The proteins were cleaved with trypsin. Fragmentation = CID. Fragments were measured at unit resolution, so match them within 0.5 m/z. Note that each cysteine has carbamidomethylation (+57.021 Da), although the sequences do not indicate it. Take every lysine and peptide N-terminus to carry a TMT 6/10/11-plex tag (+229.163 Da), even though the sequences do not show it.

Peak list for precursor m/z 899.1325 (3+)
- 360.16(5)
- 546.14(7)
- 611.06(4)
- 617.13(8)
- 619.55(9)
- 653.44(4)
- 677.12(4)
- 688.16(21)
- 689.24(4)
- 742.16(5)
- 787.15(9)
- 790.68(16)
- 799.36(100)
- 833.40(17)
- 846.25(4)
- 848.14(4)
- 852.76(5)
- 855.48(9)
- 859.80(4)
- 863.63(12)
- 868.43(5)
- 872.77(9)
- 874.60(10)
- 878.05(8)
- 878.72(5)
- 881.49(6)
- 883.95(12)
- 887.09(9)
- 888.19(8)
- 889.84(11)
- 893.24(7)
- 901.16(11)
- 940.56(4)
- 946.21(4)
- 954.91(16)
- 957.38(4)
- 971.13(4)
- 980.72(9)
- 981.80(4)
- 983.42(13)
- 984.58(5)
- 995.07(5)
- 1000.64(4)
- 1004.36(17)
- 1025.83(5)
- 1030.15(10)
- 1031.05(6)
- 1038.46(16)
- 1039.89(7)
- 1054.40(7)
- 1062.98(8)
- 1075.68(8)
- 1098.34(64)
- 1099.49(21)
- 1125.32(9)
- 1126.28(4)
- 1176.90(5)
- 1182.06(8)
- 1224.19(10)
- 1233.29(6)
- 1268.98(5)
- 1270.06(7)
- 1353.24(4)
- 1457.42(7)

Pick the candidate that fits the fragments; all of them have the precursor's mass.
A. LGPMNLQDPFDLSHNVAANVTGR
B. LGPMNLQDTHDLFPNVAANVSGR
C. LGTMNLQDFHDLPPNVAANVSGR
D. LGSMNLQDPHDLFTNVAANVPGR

LGPMNLQDPFDLSHNVAANVTGR, choice A.

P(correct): 99%
Peaks accounted for: y5 546.14 | y6 617.13 | y12²⁺ 619.55 | y13²⁺ 677.12 | y7 688.16 | y7 isotope 689.24 | b5 742.16 | y8 787.15 | y15-NH3²⁺ or y15-H2O²⁺ 790.68 | y15²⁺ 799.36 | b6 855.48 | y9 901.16 | b15²⁺ 954.91 | b7 983.42 | b7 isotope 984.58 | b16²⁺ 1004.36 | y10 1038.46 | b17²⁺ 1039.89 | b8 1098.34 | b8 isotope 1099.49 | y11 1125.32 | y11 isotope 1126.28 | y22²⁺ 1176.90 | b20²⁺ 1182.06 | b11 1457.42